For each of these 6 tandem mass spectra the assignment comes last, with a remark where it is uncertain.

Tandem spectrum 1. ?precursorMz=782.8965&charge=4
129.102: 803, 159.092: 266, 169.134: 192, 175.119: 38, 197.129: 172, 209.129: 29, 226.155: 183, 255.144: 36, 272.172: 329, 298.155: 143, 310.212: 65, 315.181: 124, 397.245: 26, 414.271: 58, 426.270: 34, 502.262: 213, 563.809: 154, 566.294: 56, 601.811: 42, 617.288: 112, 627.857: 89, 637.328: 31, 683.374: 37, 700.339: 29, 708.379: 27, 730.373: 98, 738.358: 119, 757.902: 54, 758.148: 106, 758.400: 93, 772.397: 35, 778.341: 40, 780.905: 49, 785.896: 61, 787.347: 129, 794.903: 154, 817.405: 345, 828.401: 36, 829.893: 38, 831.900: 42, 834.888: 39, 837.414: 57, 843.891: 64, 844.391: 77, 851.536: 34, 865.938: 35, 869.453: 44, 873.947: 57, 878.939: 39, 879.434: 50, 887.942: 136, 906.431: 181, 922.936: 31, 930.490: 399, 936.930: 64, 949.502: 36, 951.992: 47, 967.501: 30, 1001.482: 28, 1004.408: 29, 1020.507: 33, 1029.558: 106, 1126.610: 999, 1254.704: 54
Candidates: no reliable match

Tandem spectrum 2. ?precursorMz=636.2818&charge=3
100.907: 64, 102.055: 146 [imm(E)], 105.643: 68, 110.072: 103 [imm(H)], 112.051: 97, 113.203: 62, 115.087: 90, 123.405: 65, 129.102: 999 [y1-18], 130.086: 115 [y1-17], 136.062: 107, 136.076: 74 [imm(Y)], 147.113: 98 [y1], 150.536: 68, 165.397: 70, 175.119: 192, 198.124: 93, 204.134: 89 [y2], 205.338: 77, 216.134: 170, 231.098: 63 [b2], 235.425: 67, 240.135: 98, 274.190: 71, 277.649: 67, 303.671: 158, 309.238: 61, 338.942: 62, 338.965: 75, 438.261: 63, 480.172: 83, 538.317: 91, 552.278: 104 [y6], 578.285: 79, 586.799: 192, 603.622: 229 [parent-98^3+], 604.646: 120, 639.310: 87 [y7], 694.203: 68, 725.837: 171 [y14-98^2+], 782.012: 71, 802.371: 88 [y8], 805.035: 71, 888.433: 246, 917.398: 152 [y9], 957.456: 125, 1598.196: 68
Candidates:
* TEKHAS[Phospho]QKDYSSGFGGK (confident)
Mods: phosphorylation on S6 | Molecular formula: C78H120N23O31P | Error: -1.2 ppm | Intensity explained: 44%

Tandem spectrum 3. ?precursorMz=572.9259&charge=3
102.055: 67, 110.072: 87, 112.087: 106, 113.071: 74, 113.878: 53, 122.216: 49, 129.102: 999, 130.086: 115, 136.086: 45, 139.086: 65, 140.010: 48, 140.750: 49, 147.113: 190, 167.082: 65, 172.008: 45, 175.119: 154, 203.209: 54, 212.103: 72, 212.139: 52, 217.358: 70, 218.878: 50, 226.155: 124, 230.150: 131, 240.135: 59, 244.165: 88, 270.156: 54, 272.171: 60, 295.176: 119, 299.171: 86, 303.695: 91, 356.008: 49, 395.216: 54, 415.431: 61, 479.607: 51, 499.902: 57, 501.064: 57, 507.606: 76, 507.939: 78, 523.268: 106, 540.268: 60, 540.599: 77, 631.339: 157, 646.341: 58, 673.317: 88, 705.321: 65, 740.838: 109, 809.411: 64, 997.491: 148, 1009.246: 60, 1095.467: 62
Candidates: unassigned

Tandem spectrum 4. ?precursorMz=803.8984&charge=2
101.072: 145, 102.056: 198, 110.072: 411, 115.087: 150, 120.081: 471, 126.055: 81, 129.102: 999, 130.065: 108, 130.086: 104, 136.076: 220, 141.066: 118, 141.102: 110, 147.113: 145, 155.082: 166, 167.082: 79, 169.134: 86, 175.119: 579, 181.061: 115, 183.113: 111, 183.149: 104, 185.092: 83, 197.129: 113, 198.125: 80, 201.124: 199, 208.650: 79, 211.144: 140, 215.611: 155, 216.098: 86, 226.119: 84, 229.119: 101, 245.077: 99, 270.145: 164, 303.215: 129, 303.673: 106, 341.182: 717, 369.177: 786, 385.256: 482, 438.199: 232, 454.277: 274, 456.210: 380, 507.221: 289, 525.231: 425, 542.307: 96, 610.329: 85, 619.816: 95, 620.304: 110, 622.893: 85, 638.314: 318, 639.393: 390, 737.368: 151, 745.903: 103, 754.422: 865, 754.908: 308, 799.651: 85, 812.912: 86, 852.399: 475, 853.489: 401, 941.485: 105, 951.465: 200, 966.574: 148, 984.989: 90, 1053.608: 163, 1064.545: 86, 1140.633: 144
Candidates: no peptide assigned

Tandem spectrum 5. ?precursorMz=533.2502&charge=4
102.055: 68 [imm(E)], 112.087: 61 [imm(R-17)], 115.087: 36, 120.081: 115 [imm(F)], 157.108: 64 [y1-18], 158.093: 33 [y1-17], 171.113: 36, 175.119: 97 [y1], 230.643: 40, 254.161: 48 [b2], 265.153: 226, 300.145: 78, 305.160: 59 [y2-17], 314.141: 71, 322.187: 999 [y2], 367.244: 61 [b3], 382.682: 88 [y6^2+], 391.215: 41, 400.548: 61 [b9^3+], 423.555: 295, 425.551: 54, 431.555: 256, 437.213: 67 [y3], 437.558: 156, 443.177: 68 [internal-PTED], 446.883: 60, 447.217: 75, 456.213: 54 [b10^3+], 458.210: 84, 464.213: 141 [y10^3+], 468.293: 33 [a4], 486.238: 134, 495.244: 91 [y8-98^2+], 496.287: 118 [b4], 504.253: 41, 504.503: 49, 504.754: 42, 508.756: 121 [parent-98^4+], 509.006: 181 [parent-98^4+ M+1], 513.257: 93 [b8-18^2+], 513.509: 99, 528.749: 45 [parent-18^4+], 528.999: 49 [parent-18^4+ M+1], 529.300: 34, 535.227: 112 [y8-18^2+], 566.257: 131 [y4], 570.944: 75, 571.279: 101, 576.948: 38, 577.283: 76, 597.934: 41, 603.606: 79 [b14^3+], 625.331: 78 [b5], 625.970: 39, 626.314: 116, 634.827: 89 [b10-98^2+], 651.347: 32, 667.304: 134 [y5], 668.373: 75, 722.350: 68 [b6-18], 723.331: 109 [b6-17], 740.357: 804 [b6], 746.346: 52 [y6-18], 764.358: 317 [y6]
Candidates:
* RPLEEDFRRS[Phospho]PTEDFR (confident)
Mods: phosphorylation on S10 | Molecular formula: C88H137N28O32P | Error: +1.2 ppm | Intensity explained: 66%

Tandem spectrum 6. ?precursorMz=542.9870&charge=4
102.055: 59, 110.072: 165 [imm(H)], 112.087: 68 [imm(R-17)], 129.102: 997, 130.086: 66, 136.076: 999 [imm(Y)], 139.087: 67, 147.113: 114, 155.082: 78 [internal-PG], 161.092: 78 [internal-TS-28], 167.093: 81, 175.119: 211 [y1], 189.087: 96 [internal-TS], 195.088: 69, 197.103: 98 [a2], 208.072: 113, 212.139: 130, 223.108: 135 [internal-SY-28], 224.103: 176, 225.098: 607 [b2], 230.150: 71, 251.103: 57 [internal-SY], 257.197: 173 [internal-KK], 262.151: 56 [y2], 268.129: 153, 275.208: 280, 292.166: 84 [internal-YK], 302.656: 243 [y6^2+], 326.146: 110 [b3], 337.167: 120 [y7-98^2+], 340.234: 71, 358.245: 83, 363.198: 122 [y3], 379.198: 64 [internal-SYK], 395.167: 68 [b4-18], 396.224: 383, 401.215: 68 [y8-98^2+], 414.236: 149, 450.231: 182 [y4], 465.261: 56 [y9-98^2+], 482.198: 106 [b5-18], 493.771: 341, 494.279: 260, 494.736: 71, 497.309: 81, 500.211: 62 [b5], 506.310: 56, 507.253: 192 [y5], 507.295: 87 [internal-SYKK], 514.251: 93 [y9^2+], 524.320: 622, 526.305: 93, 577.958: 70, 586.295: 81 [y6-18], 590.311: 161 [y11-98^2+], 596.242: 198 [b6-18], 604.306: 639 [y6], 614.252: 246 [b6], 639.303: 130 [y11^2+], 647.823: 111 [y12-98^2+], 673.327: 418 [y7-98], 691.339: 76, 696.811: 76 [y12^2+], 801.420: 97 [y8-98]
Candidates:
* SHTSSNYDSYKKS[Phospho]PGSTSR (confident)
Mods: phosphorylation on S13 | Molecular formula: C86H134N27O37P | Error: +0.8 ppm | Intensity explained: 58%

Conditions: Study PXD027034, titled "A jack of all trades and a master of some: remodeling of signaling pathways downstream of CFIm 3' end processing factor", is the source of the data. Sample: Homo sapiens. For these measurements the instrument was Q Exactive HF.